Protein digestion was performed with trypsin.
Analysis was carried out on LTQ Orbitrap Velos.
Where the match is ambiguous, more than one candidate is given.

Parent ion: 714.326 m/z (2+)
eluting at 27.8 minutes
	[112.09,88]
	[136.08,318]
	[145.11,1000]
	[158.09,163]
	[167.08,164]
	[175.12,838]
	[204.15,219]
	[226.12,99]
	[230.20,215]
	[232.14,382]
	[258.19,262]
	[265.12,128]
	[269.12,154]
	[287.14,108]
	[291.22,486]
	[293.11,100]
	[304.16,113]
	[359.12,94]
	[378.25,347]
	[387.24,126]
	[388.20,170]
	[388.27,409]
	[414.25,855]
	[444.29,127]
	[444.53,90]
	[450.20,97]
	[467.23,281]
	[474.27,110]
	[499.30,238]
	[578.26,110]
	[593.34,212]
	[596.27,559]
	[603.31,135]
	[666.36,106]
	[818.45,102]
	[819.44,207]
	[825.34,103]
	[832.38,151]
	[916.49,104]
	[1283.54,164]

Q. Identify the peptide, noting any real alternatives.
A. [+144.1021]-LESENDEYER
ID confidence: very high
Close rivals: none in contention

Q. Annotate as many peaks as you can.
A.
112.09  Imm-R-NH3
136.08  Imm-Y
145.11  intact tag
158.09  y1-NH3
175.12  y1
230.20  a1
258.19  b1
287.14  y2-NH3
304.16  y2
359.12  END internal
387.24  b2
450.20  y3-NH3
467.23  y3
474.27  b3
578.26  y4-H2O
596.27  y4
603.31  b4
825.34  y6
832.38  b6

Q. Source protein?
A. Pre-mRNA-processing factor 6 (PRPF6, O94906), residues 651 to 660.